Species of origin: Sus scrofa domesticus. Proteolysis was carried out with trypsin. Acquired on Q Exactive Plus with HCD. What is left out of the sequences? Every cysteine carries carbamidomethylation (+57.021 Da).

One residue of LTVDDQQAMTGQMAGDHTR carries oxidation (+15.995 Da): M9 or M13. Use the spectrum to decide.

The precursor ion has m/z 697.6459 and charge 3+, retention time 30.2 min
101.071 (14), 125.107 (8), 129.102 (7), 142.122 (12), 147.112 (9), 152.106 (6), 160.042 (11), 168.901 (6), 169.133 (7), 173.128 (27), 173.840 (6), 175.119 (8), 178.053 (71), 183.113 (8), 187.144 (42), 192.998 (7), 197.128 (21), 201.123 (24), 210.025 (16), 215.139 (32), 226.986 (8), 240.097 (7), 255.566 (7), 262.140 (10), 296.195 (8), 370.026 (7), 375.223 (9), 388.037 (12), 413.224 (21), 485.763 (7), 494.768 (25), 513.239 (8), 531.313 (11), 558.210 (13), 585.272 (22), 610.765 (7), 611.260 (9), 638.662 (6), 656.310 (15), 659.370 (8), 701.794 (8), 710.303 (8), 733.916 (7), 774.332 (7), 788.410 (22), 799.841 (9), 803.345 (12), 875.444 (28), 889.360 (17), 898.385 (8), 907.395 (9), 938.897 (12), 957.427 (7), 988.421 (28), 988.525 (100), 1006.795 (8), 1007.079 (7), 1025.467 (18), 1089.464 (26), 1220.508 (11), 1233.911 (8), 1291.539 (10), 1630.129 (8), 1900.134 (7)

Take y(7) at 803.345, y(9) at 988.421 and y(10) at 1089.464: this evidence fits M13 and not M9. The site of modification is M13; the peptide is LTVDDQQAMTGQM(ox)AGDHTR.

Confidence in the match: confident
Assigned peaks: {"187.144": "a(2)", "215.139": "b(2)", "988.421": "y(9)", "1089.464": "y(10)", "585.272": "y(5)", "197.128": "b(2)-18", "413.224": "y(3)", "1025.467": "y(10)-64", "889.360": "y(16)^2", "656.310": "y(6)", "101.071": "immonium Q", "938.897": "y(17)^2", "803.345": "y(7)", "1220.508": "y(11)", "1291.539": "y(12)", "175.119": "y(1)", "296.195": "b(3)-18", "710.303": "y(13)^2", "701.794": "y(13)-17^2", "610.765": "y(11)^2", "774.332": "y(14)^2"}